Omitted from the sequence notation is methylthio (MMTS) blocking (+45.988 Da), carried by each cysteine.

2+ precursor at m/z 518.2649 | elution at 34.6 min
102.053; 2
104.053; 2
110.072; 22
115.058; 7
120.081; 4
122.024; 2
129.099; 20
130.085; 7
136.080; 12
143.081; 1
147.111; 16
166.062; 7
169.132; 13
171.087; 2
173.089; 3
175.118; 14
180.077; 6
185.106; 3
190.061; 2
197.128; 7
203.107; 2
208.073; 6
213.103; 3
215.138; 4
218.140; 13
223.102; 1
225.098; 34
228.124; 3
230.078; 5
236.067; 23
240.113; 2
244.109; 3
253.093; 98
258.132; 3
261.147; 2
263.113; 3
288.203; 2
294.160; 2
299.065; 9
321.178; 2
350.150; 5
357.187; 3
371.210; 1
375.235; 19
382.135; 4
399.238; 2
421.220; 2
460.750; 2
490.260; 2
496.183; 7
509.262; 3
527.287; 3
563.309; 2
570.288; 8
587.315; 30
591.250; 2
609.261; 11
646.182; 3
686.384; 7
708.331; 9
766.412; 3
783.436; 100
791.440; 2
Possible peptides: {"DHPVPDSLR": 0.99}
Modified residues: none
Molecular formula: C44H70N14O15
Cleavages seen: 8 of 8
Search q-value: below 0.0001
Protein match: Delta(3,5)-Delta(2,4)-dienoyl-CoA isomerase, mitochondrial (ECH1, A0A8V0Y2T0)
Position in protein: 413-421
Residues the ladder does not order: none
Marked peaks: y1 at 175.12, y2 at 288.20, y3 at 375.24, y4 at 490.26, y5 at 587.32, y5^2+ at 294.16, y6 at 686.38, y7 at 783.44, y8^2+ at 460.75, b2 at 253.09, b3 at 350.15, y5-NH3 at 570.29, y7-NH3 at 766.41, a2 at 225.10, precursor-H2O^2+ at 509.26, internal-PV-CO at 169.13, internal-PV at 197.13, immonium H at 110.07

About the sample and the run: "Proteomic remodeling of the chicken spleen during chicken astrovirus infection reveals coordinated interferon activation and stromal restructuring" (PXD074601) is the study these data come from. Species of origin: Gallus gallus. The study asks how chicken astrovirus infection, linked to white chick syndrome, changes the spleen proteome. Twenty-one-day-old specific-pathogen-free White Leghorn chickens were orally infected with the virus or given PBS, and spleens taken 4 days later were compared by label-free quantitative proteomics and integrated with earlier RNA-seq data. The proteins underwent trypsin digestion. Acquisition was done on Q Exactive.